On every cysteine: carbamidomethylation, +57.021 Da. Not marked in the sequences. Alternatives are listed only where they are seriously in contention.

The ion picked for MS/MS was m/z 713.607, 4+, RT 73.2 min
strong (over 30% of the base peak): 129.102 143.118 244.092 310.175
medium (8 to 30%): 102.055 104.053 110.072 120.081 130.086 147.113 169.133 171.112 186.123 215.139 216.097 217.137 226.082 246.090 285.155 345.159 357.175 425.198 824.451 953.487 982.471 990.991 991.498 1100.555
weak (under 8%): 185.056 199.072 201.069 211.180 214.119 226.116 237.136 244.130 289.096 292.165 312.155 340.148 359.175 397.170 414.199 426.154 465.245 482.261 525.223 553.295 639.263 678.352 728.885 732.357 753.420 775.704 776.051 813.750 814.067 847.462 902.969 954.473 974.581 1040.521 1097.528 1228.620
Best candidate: GLNELMNVCQHVLDKFEASIKDYK
ID confidence: 0.99
Mods: only the fixed ones; Monoisotopic mass: 2850.4044 Da; Explained intensity: 83%; Backbone bonds with an ion: 15 of 23; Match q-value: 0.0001; Measured neutral mass: 2850.399 Da; Order not shown by the fragments: G1-L2, M6-N7, C9-V12, L13-K15, S19-I20
Annotation:
102.06 E immonium
104.05 M immonium
110.07 H immonium
120.08 F immonium
129.10 y(1)-H2O
130.09 y(1)-NH3
143.12 a(2)
147.11 y(1)
171.11 b(2)
186.12 int NV-CO
214.12 int NV
216.10 int NE-CO
226.08 int NE-H2O
237.14 int HV
244.09 int NE
244.13 int DK
246.09 int MN
285.16 b(3)
289.10 int CQ
292.17 y(2)-H2O
310.18 y(2)
345.16 int MNV
357.18 int LNE
359.18 int LMN
397.17 b(4)-NH3
414.20 b(4)
425.20 y(3)
426.15 int CQH
465.25 int HVLD
525.22 int VCQH
553.30 y(4)
728.89 y(12)++
753.42 y(6)
775.70 y(19)+++
824.45 y(7)
953.49 y(8)
982.47 y(16)-NH3++
990.99 y(16)++
991.50 y(16)++ 13C
1040.52 y(17)++
1100.56 y(9)

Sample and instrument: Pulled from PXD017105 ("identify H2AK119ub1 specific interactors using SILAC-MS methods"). Sample: Homo sapiens. The digesting enzyme was trypsin. MS2 spectra: HCD, acquired on Q Exactive.